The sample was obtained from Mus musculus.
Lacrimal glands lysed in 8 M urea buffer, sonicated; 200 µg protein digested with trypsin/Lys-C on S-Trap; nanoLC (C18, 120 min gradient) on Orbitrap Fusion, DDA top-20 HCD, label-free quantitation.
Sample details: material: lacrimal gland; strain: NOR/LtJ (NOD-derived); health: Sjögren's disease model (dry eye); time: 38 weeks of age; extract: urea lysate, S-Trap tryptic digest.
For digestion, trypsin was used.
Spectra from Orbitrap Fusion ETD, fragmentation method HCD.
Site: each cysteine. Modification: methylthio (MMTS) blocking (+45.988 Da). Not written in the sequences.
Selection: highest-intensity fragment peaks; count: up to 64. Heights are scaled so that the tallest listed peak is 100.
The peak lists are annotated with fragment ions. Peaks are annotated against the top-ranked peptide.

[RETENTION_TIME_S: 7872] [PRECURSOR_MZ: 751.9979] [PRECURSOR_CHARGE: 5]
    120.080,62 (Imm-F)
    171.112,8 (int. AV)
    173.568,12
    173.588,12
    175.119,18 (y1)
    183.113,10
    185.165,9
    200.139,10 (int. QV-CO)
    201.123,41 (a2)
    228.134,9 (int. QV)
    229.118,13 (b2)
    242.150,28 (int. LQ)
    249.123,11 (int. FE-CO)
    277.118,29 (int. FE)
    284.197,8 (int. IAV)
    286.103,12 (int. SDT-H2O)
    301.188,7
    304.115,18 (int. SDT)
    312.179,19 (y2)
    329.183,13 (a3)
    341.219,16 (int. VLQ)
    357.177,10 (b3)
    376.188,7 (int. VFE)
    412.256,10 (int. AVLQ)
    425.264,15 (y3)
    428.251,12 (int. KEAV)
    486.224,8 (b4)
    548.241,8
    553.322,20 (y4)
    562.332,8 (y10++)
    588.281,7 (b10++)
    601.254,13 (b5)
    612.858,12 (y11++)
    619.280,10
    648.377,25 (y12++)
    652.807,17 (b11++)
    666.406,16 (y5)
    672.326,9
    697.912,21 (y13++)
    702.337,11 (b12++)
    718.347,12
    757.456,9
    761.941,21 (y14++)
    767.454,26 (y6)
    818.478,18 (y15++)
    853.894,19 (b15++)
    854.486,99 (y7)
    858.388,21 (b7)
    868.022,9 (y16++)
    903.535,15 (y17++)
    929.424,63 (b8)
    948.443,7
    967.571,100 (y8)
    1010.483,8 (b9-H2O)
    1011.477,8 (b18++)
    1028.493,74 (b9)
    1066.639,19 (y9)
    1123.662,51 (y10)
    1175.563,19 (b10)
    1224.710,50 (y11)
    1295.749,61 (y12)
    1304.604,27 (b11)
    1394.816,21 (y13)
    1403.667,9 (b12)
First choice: DLQEDKEAVFEVSDTMIAVLQVATGVISTLQIHR
Reliability: high
Mods: none
Elemental formula: C164H271N43O55S
Monoisotopic mass: 3754.9451 Da
Precursor mass error: +2.1 ppm
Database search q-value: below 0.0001
Order not shown by the fragments: D1-L2, K6-E7, S13-T15, M16-I17